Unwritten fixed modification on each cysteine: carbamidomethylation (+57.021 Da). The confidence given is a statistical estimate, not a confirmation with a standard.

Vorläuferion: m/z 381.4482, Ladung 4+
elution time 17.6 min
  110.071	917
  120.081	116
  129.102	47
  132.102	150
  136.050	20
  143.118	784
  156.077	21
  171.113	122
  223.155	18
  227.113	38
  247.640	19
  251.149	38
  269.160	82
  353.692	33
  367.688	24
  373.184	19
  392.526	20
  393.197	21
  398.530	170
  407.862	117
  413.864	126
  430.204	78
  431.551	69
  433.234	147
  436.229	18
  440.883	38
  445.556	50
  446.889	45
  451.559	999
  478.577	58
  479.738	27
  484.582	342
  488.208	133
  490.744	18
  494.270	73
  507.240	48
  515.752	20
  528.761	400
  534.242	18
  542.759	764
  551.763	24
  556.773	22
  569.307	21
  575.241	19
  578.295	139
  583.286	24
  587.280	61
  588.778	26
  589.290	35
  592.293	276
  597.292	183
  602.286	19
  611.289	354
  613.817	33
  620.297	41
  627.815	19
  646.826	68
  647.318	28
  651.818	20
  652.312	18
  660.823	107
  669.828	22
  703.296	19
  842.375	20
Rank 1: AVSREDSQRPGAHL, 99%
Modifications: none
Theoretical neutral mass: 1521.7648 Da
Precursor mass error: -0.7 ppm
Explained intensity: 53%
Termini: one end was not made by the enzyme
Order not fixed by the main ion series: S3-E5, S7-R9, P10-G11
Peak identities: 110.07 -> imm H, 132.10 -> y1, 143.12 -> a2, 171.11 -> b2, 247.64 -> y5^2, 251.15 -> y2-H2O, 269.16 -> y2, 373.18 -> internal-SRE, 433.23 -> y8^2, 451.56 -> y12^3, 484.58 -> y13^3, 488.21 -> internal-SRED, 490.74 -> y9^2, 494.27 -> y5, 583.29 -> b11-H2O^2, 592.29 -> b11^2, 627.82 -> b12^2

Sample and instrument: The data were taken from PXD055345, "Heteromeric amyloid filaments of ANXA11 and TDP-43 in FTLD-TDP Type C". Species of origin: Homo sapiens. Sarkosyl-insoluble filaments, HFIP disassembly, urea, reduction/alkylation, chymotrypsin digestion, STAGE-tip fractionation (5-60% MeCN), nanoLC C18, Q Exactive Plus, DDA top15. Experimental condition: material: prefrontal cortex, sarkosyl-insoluble filament extract; clinical group: FTLD-TDP type C; extract: sarkosyl-insoluble, chymotrypsin digest; fraction: 1. Protease used: chymotrypsin. MS instrument: Q Exactive Plus | fragmentation: HCD.